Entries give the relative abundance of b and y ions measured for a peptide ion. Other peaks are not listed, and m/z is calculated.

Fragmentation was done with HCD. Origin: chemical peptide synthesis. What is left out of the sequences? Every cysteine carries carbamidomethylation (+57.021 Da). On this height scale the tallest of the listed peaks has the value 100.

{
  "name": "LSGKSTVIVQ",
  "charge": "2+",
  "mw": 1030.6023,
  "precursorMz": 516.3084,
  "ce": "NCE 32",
  "msms": [[147.076, 100, "y1+"], [201.123, 8, "b2+"], [246.145, 40, "y2+"], [337.198, 1, "b7++"], [359.229, 2, "y3+"], [386.240, 5, "b4+"], [393.740, 2, "b8++"], [473.272, 6, "b5+"], [574.320, 6, "b6+"], [673.388, 59, "b7+"], [786.472, 63, "b8+"], [831.493, 4, "y8+"], [885.540, 17, "b9+"], [918.525, 3, "y9+"]]
}

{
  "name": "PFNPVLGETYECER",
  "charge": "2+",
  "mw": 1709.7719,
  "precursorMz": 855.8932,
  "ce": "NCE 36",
  "msms": [[175.119, 21, "y1+"], [245.128, 70, "b2+"], [304.162, 3, "y2+"], [359.171, 66, "b3+"], [456.224, 17, "b4+"], [464.192, 17, "y3+"], [555.293, 6, "b5+"], [593.235, 6, "y4+"], [668.377, 1, "b6+"], [676.811, 2, "y11++"], [756.298, 12, "y5+"], [857.346, 33, "y6+"], [986.388, 13, "y7+"], [1043.410, 100, "y8+"], [1156.494, 73, "y9+"], [1255.562, 16, "y10+"], [1352.615, 81, "y11+"], [1466.658, 13, "y12+"], [1613.726, 2, "y13+"]]
}

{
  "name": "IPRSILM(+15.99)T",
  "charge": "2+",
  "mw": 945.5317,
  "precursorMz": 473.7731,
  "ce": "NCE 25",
  "msms": [[120.066, 31, "y1+"], [211.144, 4, "b2+"], [267.101, 71, "y2+"], [284.184, 3, "b5++"], [340.726, 19, "b6++"], [367.245, 5, "b3+"], [380.185, 14, "y3+"], [414.244, 91, "b7++"], [417.231, 55, "y7++"], [454.277, 5, "b4+"], [493.269, 1, "y4+"], [567.361, 39, "b5+"], [580.301, 1, "y5+"], [680.445, 100, "b6+"], [736.402, 8, "y6+"], [827.481, 27, "b7+"], [833.455, 44, "y7+"]]
}

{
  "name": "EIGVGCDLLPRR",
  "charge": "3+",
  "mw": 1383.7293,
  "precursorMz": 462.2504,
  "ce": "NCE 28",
  "msms": [[175.119, 4, "y1+"], [214.640, 1, "y3++"], [243.134, 3, "b2+"], [271.182, 1, "y4++"], [327.724, 8, "y5++"], [385.238, 2, "y6++"], [428.273, 2, "y3+"], [465.253, 6, "y7++"], [493.764, 100, "y8++"], [541.357, 1, "y4+"], [543.298, 7, "y9++"], [571.809, 80, "y10++"], [628.351, 3, "y11++"], [654.441, 1, "y5+"]]
}

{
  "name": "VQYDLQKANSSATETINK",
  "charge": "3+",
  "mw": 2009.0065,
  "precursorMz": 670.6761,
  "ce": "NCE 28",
  "msms": [[147.113, 2, "y1+"], [228.134, 43, "b2+"], [261.156, 9, "y2+"], [353.193, 1, "y6++"], [374.240, 3, "y3+"], [391.198, 3, "b3+"], [473.753, 1, "b8++"], [475.287, 5, "y4+"], [506.225, 1, "b4+"], [530.775, 1, "b9++"], [574.291, 1, "b10++"], [604.330, 4, "y5+"], [619.309, 1, "b5+"], [632.331, 10, "y12++"], [653.325, 2, "b12++"], [696.360, 5, "y13++"], [705.378, 10, "y6+"], [747.367, 2, "b6+"], [752.902, 11, "y14++"], [776.415, 8, "y7+"], [810.415, 20, "y15++"], [863.447, 7, "y8+"], [875.436, 1, "b16++"], [891.947, 100, "y16++"], [946.499, 1, "b8+"], [950.479, 7, "y9+"], [955.976, 5, "y17++"], [1060.542, 1, "b9+"], [1064.522, 7, "y10+"], [1135.559, 9, "y11+"], [1263.654, 4, "y12+"], [1391.713, 1, "y13+"]]
}

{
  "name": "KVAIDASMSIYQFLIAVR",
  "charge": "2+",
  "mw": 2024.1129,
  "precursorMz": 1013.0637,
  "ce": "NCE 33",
  "msms": [[175.119, 40, "y1+"], [228.171, 18, "b2+"], [299.208, 30, "b3+"], [345.224, 49, "y3+"], [412.292, 27, "b4+"], [458.309, 23, "y4+"], [527.319, 41, "b5+"], [571.393, 9, "y5+"], [598.356, 24, "b6+"], [685.388, 9, "b7+"], [718.461, 25, "y6+"], [816.428, 23, "b8+"], [846.520, 33, "y7+"], [903.460, 9, "b9+"], [1009.583, 95, "y8+"], [1016.544, 7, "b10+"], [1122.667, 30, "y9+"], [1179.608, 7, "b11+"], [1209.699, 100, "y10+"], [1340.740, 43, "y11+"], [1427.771, 81, "y12+"], [1498.809, 57, "y13+"], [1613.836, 59, "y14+"], [1797.957, 19, "y16+"]]
}

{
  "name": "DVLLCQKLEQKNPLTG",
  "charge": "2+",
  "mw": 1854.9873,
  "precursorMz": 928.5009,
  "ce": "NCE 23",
  "msms": [[215.103, 11, "b2+"], [328.187, 34, "b3+"], [387.224, 84, "y4+"], [441.271, 16, "b4+"], [501.267, 29, "y5+"], [601.301, 8, "b5+"], [629.362, 15, "y6+"], [708.369, 19, "y12++"], [729.360, 8, "b6+"], [735.393, 42, "b12++"], [757.420, 15, "y7+"], [764.911, 15, "y13++"], [783.919, 29, "b13++"], [821.453, 18, "y14++"], [840.461, 81, "b14++"], [870.987, 20, "y15++"], [886.463, 17, "y8+"], [890.985, 100, "b15++"], [970.539, 15, "b8+"], [999.547, 12, "y9+"], [1099.582, 19, "b9+"], [1227.640, 18, "b10+"], [1355.735, 18, "b11+"], [1469.778, 17, "b12+"]]
}

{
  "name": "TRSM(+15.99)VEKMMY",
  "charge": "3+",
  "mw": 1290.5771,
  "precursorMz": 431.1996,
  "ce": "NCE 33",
  "msms": [[182.081, 100, "y1+"], [258.156, 12, "b2+"], [313.122, 6, "y2+"], [345.188, 27, "b3+"], [490.239, 17, "b8++"], [492.223, 42, "b4+"], [572.257, 10, "y4+"], [591.292, 20, "b5+"], [701.300, 5, "y5+"], [720.334, 29, "b6+"], [848.429, 13, "b7+"]]
}

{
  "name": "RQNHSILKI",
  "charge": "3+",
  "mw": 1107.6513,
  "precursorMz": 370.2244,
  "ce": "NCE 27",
  "msms": [[132.102, 75, "y1+"], [260.197, 33, "y2+"], [268.638, 29, "b4++"], [285.167, 8, "b2+"], [312.154, 100, "b5++"], [368.696, 38, "b6++"], [373.281, 10, "y3+"], [399.210, 42, "b3+"], [425.238, 15, "b7++"], [489.286, 16, "b8++"], [536.269, 13, "b4+"], [623.301, 23, "b5+"], [736.385, 26, "b6+"], [849.469, 24, "b7+"]]
}

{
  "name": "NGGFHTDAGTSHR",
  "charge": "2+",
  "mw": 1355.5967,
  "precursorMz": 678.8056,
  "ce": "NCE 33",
  "msms": [[172.072, 24, "b2+"], [175.119, 80, "y1+"], [229.093, 38, "b3+"], [399.210, 18, "y3+"], [491.228, 57, "y9++"], [500.258, 4, "y4+"], [513.220, 28, "b5+"], [557.279, 24, "y5+"], [564.763, 8, "y10++"], [593.273, 25, "y11++"], [614.268, 8, "b6+"], [621.784, 21, "y12++"], [628.316, 50, "y6+"], [729.295, 9, "b7+"], [743.343, 65, "y7+"], [800.332, 6, "b8+"], [844.391, 100, "y8+"], [981.450, 53, "y9+"]]
}

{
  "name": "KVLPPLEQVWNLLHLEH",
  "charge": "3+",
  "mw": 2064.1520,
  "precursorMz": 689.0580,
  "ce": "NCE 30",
  "msms": [[156.077, 29, "y1+"], [228.171, 7, "b2+"], [268.135, 2, "y4++"], [268.184, 1, "b5++"], [285.119, 7, "y2+"], [324.677, 2, "y5++"], [341.255, 31, "b3+"], [381.219, 2, "y6++"], [389.247, 2, "b7++"], [398.203, 8, "y3+"], [438.240, 3, "y7++"], [438.307, 3, "b4+"], [453.276, 4, "b8++"], [502.811, 3, "b9++"], [531.280, 8, "y8++"], [535.262, 17, "y4+"], [580.814, 2, "y9++"], [595.850, 2, "b10++"], [644.844, 2, "y10++"], [648.346, 12, "y5+"], [648.444, 5, "b6+"], [652.872, 4, "b11++"], [709.414, 4, "b12++"], [761.430, 7, "y6+"], [777.487, 7, "b7+"], [814.433, 12, "y13++"], [834.485, 3, "b14++"], [862.960, 100, "y14++"], [875.473, 12, "y7+"], [891.027, 2, "b15++"], [905.545, 9, "b8+"], [919.502, 17, "y15++"], [955.549, 6, "b16++"], [969.036, 3, "y16++"], [1004.614, 10, "b9+"], [1061.553, 13, "y8+"], [1160.621, 3, "y9+"], [1190.693, 3, "b10+"], [1288.680, 1, "y10+"], [1304.736, 1, "b11+"]]
}

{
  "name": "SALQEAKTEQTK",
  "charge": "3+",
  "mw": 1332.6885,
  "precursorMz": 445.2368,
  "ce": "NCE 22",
  "msms": [[159.076, 16, "b2+"], [248.160, 1, "y2+"], [272.160, 2, "b3+"], [303.658, 1, "y5++"], [364.701, 1, "b7++"], [367.706, 1, "y6++"], [376.219, 1, "y3+"], [400.219, 1, "b4+"], [403.224, 3, "y7++"], [415.224, 1, "b8++"], [467.746, 4, "y8++"], [505.262, 1, "y4+"], [529.262, 1, "b5+"], [531.775, 19, "y9++"], [588.317, 100, "y10++"], [594.299, 1, "b11++"], [600.299, 1, "b6+"], [606.309, 2, "y5+"], [623.836, 14, "y11++"], [728.394, 1, "b7+"], [734.404, 1, "y6+"], [805.441, 1, "y7+"], [934.484, 1, "y8+"]]
}